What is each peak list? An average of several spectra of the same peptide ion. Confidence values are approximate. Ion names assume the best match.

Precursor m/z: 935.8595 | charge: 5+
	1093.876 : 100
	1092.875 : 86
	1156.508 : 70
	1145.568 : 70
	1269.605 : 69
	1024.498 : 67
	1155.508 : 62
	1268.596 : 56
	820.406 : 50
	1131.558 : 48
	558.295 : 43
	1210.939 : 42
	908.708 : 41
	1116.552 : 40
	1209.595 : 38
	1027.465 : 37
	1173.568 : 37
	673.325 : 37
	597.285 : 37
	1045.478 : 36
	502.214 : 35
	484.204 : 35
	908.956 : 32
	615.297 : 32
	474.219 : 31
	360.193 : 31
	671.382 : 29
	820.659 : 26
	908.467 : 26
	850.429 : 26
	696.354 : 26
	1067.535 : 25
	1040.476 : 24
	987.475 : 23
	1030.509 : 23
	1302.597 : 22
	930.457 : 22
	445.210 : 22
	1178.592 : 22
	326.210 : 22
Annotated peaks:
| m/z | ion |
|---|---|
| 1092.88 | y31^3+ |
| 1145.57 | y33^3+ |
| 1210.94 | y35^3+ |
| 1027.47 | b10-H2O |
| 597.29 | b6-H2O |
| 1045.48 | b10 |
| 502.21 | b5 |
| 484.20 | b5-H2O |
| 615.30 | b6 |
| 474.22 | a5 |
| 850.43 | y8 |
| 696.35 | y20^3+ |
| 987.48 | y19^2+ |
| 1302.60 | y12 |
| 930.46 | b27^3+ |
| 1178.59 | y34^3+ |
Match: TEDGVLVDESPVSAPLDYLHGHGSLISGLETALEGHEVGDKFDVA
How sure: highly likely, 90%
Matched intensity: 36%
Cleavages seen: 11 of 44
Organism: Escherichia coli

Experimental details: Taxonomy: Escherichia coli. Frag. method: HCD.